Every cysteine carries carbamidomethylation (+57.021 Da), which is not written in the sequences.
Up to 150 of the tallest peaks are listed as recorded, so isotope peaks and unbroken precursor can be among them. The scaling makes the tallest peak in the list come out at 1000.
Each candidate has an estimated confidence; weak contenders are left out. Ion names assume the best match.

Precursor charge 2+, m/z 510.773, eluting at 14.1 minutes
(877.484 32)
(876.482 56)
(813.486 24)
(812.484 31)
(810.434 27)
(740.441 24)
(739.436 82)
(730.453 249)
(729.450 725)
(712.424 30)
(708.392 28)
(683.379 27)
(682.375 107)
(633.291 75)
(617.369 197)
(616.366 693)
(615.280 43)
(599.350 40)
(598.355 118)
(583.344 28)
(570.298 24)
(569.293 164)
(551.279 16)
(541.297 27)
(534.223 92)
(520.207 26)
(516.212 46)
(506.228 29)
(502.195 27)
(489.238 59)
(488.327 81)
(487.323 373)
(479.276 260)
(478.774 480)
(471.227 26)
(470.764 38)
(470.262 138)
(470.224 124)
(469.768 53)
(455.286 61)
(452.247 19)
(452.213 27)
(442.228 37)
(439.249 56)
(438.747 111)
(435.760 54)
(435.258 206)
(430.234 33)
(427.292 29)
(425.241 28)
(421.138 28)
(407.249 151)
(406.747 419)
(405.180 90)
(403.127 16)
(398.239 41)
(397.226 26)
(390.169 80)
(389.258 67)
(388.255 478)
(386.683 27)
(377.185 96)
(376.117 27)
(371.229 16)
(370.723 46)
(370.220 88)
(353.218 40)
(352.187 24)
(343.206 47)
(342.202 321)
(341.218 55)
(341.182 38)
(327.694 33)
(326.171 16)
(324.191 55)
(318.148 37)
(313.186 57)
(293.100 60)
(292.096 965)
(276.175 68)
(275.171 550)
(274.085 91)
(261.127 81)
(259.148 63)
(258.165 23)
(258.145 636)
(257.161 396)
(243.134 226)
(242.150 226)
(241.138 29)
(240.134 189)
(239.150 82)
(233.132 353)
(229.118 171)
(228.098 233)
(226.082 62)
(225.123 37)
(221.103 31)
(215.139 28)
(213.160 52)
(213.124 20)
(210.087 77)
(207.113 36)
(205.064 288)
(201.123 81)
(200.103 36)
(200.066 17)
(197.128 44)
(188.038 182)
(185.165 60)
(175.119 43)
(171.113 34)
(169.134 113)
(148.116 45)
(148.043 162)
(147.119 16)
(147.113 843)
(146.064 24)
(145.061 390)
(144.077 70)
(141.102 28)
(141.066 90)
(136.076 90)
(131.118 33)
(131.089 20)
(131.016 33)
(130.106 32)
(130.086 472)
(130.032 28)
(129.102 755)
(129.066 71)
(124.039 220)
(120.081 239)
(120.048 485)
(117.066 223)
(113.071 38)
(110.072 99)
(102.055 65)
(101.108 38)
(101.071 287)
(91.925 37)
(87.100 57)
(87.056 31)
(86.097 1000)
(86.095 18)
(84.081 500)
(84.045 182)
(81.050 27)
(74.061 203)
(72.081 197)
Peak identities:
  147.11 y1
  275.17 y2
  388.26 y3
  487.32 y4
  616.37 y5
  729.45 y6
  876.48 y7
  438.75 y7^2+
  145.06 b2
  292.10 b3
  405.18 b4
  534.22 b5
  633.29 b6
  129.10 y1-H2O
  130.09 y1-NH3
  257.16 y2-H2O
  258.15 y2-NH3
  371.23 y3-NH3
  598.36 y5-H2O
  712.42 y6-NH3
  812.48 y7-CH4SO
  406.75 y7-CH4SO^2+
  430.23 y7-NH3^2+
  228.10 b3-CH4SO
  274.09 b3-H2O
  341.18 b4-CH4SO
  470.22 b5-CH4SO
  516.21 b5-H2O
  569.29 b6-CH4SO
  615.28 b6-H2O
  682.38 b7-CH4SO
  810.43 b8-CH4SO
  117.07 a2
  377.19 a4
  506.23 a5
  478.77 precursor-CH4SO^2+
  185.17 internal-VI-CO
  201.12 internal-EV-CO
  205.06 internal-GM[Oxidation]
  213.16 internal-VI
  215.14 internal-IE-CO
  225.12 internal-IE-H2O
  229.12 internal-EV
  233.13 internal-M[Oxidation]I-CO
  242.15 internal-IQ
  243.13 internal-IE
  261.13 internal-M[Oxidation]I
  318.15 internal-GM[Oxidation]I
  324.19 internal-IEV-H2O
  341.22 internal-VIQ
  342.20 internal-IEV
  390.17 internal-M[Oxidation]IE
  455.29 internal-IEVI
  470.26 internal-EVIQ
  489.24 internal-M[Oxidation]IEV
  72.08 imm. V
  84.05 imm. E-H2O
  84.08 imm. K-NH3
  86.10 imm. L/I
  101.07 imm. Q
  101.11 imm. K
  102.06 imm. E
  87.10 imm. L/I M+1
  130.11 y1-H2O M+1
  131.09 y1-NH3 M+1
  146.06 b2 M+1
  148.12 y1 M+1
  258.17 y2-H2O M+1
  259.15 y2-NH3 M+1
  276.18 y2 M+1
  293.10 b3 M+1
  343.21 internal-IEV M+1
  389.26 y3 M+1
  407.25 y7-CH4SO^2+ M+1
  439.25 y7^2+ M+1
  471.23 b5-CH4SO M+1
  479.28 precursor-CH4SO^2+ M+1
  488.33 y4 M+1
  570.30 b6-CH4SO M+1
  617.37 y5 M+1
  683.38 b7-CH4SO M+1
  730.45 y6 M+1
  813.49 y7-CH4SO M+1
  877.48 y7 M+1
Call: SGM[Oxidation]IEVIQK (prob. 99%)
Modified residues: oxidation on M3 | Calculated monoisotopic mass: 1019.5321 Da | Explained intensity: 79% | Taxon: Acetivibrio thermocellus | Neutral mass: 1019.531 Da | Residues whose order the peaks leave open: S1-G2

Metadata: The sample was digested using trypsin. Acquired on Q Exactive with HCD.